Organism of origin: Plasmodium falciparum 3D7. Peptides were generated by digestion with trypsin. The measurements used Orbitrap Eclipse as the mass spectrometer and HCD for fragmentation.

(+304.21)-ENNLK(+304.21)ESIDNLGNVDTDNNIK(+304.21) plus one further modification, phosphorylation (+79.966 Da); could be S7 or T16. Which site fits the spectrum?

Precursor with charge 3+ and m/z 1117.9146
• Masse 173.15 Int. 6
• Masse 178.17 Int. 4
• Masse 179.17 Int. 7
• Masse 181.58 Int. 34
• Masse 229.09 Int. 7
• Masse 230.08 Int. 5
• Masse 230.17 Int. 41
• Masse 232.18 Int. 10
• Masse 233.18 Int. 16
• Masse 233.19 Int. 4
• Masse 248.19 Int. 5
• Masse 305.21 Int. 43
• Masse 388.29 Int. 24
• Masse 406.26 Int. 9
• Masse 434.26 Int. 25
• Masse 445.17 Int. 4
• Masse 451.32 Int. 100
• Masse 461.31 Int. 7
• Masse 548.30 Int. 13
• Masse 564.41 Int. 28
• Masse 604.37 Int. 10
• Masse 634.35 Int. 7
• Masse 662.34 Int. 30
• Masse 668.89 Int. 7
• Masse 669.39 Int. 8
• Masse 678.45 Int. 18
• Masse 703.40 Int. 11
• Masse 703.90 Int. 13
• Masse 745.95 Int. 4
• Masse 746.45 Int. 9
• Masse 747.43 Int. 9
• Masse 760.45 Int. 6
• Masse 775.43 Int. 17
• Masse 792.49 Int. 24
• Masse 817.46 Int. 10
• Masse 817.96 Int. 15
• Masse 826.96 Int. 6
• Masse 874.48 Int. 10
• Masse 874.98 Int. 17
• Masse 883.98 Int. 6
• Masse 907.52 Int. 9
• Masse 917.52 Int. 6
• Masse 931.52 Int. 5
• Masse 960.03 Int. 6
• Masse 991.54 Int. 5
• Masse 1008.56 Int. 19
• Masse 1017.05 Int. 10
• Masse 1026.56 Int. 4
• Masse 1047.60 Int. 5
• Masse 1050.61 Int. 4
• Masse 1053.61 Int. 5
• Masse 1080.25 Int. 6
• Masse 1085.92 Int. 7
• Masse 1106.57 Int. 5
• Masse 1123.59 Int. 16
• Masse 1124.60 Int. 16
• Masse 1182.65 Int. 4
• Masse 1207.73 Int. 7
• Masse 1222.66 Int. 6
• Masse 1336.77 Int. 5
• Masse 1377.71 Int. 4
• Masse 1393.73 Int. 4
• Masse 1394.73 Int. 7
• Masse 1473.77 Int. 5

Modified at S7: (+304.21)-ENNLK(+304.21)ES(+79.97)IDNLGNVDTDNNIK(+304.21). Placement on S7 fits y(6) at 1008.56 and y(8) at 1222.66; placement on T16 does not.

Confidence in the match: 99%
Annotation:
| m/z | ion |
|---|---|
| 451.32 | y(1) |
| 564.41 | y(2) |
| 678.45 | y(3) |
| 792.49 | y(4) |
| 907.52 | y(5) |
| 1008.56 | y(6) |
| 1123.59 | y(7) |
| 1222.66 | y(8) |
| 1393.73 | y(10) |
| 434.26 | b(1) |
| 548.30 | b(2) |
| 662.34 | b(3) |
| 775.43 | b(4) |
| 1207.73 | b(5) |
| 604.37 | b(5)^2+ |
| 1336.77 | b(6) |
| 668.89 | b(6)^2+ |
| 991.54 | y(6)-17 |
| 1106.57 | y(7)-17 |
| 703.40 | b(7)-98^2+ |
| 817.46 | b(9)-98^2+ |
| 874.48 | b(10)-98^2+ |
| 406.26 | a(1) |
| 634.35 | a(3) |
| 747.43 | a(4) |
| 229.09 | internal NN |
| 230.08 | internal DN |
| 445.17 | internal TDNN |
| 305.21 | cleaved tag |
| 669.39 | b(6)^2+ M+1 |
| 703.90 | b(7)-98^2+ M+1 |
| 817.96 | b(9)-98^2+ M+1 |
| 874.98 | b(10)-98^2+ M+1 |
| 1124.60 | y(7) M+1 |
| 1394.73 | y(10) M+1 |